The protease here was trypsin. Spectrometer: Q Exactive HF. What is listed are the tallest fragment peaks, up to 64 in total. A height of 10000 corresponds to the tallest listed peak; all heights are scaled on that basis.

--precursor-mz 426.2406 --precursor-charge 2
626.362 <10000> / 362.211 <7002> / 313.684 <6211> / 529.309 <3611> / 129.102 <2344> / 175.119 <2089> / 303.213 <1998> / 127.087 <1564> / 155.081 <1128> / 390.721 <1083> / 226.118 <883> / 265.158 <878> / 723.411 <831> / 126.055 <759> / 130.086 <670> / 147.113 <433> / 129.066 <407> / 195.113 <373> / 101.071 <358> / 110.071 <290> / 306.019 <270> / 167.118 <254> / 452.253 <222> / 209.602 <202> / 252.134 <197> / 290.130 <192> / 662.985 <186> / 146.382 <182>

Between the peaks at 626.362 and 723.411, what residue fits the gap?
Gap: 97.049 | Match: proline (P) | Residue mass: 97.053

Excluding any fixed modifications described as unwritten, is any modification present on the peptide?
No, none.

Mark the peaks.
175.12  y1+ +R
303.21  y2+ +K
529.31  y4+ +PE
265.16  y4++
626.36  y5+ +P
313.68  y5++
723.41  y6+ +P
362.21  y6++
390.72  y7++ +G
129.07  b2+ +AG
226.12  b3+ +P
101.07  a2+
127.09  internal GP-CO
155.08  internal GP
167.12  internal PP-CO
195.11  internal PP
252.13  internal GPP
452.25  internal PPEK

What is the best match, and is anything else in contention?
1. AGPPPEKR	99%